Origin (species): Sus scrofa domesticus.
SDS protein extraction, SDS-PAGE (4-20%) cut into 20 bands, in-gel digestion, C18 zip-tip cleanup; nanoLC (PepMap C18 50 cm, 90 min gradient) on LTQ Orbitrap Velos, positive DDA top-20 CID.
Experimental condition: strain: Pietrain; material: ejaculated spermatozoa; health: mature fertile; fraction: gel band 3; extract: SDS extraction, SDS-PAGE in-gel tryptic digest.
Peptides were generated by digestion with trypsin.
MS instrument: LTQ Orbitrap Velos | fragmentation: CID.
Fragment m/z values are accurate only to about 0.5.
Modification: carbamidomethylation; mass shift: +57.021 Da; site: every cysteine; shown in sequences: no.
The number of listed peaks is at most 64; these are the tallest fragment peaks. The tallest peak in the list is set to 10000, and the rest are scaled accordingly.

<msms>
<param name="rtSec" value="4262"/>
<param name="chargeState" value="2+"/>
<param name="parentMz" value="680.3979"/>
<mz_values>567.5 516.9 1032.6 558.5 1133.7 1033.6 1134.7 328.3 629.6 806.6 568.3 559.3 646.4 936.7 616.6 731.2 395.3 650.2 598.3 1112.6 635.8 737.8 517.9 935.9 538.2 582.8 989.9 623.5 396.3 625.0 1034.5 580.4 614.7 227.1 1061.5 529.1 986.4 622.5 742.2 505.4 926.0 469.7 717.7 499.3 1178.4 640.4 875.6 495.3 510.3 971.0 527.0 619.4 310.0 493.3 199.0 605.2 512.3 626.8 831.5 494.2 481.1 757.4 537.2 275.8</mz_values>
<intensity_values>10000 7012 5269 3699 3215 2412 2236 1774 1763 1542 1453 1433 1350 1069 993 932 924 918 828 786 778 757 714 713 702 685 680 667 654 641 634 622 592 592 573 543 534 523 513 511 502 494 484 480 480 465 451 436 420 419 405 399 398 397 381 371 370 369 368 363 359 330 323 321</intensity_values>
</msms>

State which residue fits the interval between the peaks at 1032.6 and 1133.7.
Gap of 101.1 observed, consistent with residue mass 101.0 for threonine (T).

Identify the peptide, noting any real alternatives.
{"IITPEAINIFTK": "confident, 99%"}

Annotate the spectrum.
ion	m/z
y3	395.3
y5	622.5
y7	806.6
y9	1032.6
y9 2+	516.9
y10	1133.7
y10 2+	567.5
b2	227.1
b3	328.3
b10	1112.6
y10-H2O 2+	558.5
y9 iso1	1033.6
y10 iso1	1134.7

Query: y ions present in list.
y3, y5, y7, y9 and y10.

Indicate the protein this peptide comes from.
IQ motif containing H (A0A8D1SMR2), residues 534 to 545; number of other genes with the same peptide: 4.